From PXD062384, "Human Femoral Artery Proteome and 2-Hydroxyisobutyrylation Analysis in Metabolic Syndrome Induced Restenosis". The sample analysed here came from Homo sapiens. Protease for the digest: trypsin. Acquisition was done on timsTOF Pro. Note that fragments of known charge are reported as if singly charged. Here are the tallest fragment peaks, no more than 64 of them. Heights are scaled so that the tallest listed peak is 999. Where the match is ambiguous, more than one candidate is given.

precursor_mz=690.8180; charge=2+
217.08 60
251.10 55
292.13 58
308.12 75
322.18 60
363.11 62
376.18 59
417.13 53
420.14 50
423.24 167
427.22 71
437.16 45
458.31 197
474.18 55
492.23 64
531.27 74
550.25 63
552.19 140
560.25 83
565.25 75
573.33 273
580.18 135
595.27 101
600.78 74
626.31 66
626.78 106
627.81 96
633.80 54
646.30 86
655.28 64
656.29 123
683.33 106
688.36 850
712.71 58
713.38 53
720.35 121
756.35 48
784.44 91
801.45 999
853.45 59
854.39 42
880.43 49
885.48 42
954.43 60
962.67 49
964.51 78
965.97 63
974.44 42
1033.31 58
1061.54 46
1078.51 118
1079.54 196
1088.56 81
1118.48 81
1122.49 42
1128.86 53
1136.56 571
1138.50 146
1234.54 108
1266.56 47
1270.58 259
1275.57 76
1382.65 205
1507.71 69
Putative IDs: {"DEGN(deam)YLDDALVR": 0.99}
Modified residues: deamidation on N4
Formula: C58H89N15O24
Calculated monoisotopic mass: 1379.6205 Da
Share of listed intensity explained: 49%
Bonds covered: 7 of 11
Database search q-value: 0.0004
Protein: Annexin A4 (ANXA4, P09525)
Residues: 161-172
Order not fixed by the main ion series: D1-E2, A9-R12
Explained peaks:
217.08 60 a2
251.10 55 unassigned
292.13 58 unassigned
308.12 75 unassigned
322.18 60 unassigned
363.11 62 unassigned
376.18 59 unassigned
417.13 53 b4
420.14 50 unassigned
423.24 167 unassigned
427.22 71 unassigned
437.16 45 unassigned
458.31 197 y4
474.18 55 unassigned
492.23 64 unassigned
531.27 74 y9-H2O^2
550.25 63 unassigned
552.19 140 a5
560.25 83 unassigned
565.25 75 unassigned
573.33 273 y5
580.18 135 b5
595.27 101 unassigned
600.78 74 unassigned
626.31 66 unassigned
626.78 106 unassigned
627.81 96 unassigned
633.80 54 unassigned
646.30 86 unassigned
655.28 64 unassigned
656.29 123 unassigned
683.33 106 unassigned
688.36 850 y6
712.71 58 unassigned
713.38 53 unassigned
720.35 121 unassigned
756.35 48 unassigned
784.44 91 y7-NH3
801.45 999 y7
853.45 59 unassigned
854.39 42 unassigned
880.43 49 unassigned
885.48 42 unassigned
954.43 60 unassigned
962.67 49 unassigned
964.51 78 y8
965.97 63 unassigned
974.44 42 unassigned
1033.31 58 unassigned
1061.54 46 y9-H2O
1078.51 118 unassigned
1079.54 196 y9
1088.56 81 unassigned
1118.48 81 unassigned
1122.49 42 unassigned
1128.86 53 unassigned
1136.56 571 y10
1138.50 146 unassigned
1234.54 108 unassigned
1266.56 47 unassigned
1270.58 259 unassigned
1275.57 76 unassigned
1382.65 205 unassigned
1507.71 69 unassigned